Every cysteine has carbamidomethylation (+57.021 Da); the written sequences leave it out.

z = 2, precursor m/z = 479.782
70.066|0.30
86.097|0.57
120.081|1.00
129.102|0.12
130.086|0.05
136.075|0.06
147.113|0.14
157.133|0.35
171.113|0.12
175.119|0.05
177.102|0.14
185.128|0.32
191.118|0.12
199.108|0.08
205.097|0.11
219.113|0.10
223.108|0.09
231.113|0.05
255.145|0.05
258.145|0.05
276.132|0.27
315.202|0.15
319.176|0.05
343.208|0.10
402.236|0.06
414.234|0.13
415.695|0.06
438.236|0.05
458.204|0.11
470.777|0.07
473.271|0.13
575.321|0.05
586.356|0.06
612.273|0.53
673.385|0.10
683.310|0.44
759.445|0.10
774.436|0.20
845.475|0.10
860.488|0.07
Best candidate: IATSIASPAK (99%)
Mods: none | Formula: C42H75N11O14 | Monoisotopic mass: 957.5495 Da | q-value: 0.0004 | Source protein: H15 domain-containing protein (PSYICH_LOCUS8053, A0A9P0CQA8) | Location: 189-198 | Protein's organism: Psylliodes chrysocephalus | Stretches of unproven order: P8-A9
What each peak is:
Imm-P 70.07
Imm-L/I 86.10
y1-H2O 129.10
y1-NH3 130.09
y1 147.11
a2 157.13
b2 185.13
y3 315.20
y4 402.24
y9-H2O^2 414.23
precursor-H2O^2 470.78
y5 473.27
y6 586.36
y7 673.39
y8 774.44
y9 845.48

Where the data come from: Species: Psylliodes chrysocephalus. The sample: material: whole body, adult females (pool of 4). Enzyme used for proteolysis: trypsin. Instrument: Q Exactive; fragmentation: HCD.